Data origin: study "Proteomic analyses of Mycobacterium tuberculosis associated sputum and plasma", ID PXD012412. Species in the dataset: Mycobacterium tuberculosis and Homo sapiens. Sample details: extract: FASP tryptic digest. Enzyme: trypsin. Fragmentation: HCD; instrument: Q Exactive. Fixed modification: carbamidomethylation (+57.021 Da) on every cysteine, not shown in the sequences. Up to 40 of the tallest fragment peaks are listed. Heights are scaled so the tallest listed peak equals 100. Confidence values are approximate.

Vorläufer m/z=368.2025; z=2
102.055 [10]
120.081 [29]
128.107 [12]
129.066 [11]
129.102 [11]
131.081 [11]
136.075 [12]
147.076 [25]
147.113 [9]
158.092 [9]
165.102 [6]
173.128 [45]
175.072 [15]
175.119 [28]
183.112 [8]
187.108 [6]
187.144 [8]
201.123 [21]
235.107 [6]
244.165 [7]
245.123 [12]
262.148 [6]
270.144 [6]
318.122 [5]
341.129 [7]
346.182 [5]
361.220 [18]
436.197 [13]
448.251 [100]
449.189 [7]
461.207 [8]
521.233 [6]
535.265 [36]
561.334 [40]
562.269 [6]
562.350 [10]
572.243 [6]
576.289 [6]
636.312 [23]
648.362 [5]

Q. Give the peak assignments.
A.
m/z 175.119: y(1)
m/z 262.148: y(2)
m/z 361.220: y(3)
m/z 448.251: y(4)
m/z 561.334: y(5)
m/z 648.362: y(6)
m/z 175.072: b(2)
m/z 158.092: y(1)-NH3
m/z 245.123: y(2)-NH3
m/z 270.144: b(3)-H2O
m/z 147.076: a(2)
m/z 173.128: int SI-CO
m/z 183.112: int SI-H2O
m/z 187.108: int SV
m/z 201.123: int SI

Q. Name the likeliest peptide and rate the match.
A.
- SSISVSR, high

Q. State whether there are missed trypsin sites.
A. No missed cleavages.

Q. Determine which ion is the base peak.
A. That peak, m/z 448.251, is y(4): the last 4 residues (SVSR), charge 1+.

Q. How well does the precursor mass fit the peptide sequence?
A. The deviation from the calculated m/z of 368.2034 is -2.5 ppm.

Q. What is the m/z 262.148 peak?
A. m/z: 262.148 | Ion: y(2) | Description: the last 2 residues (SR), charge 1+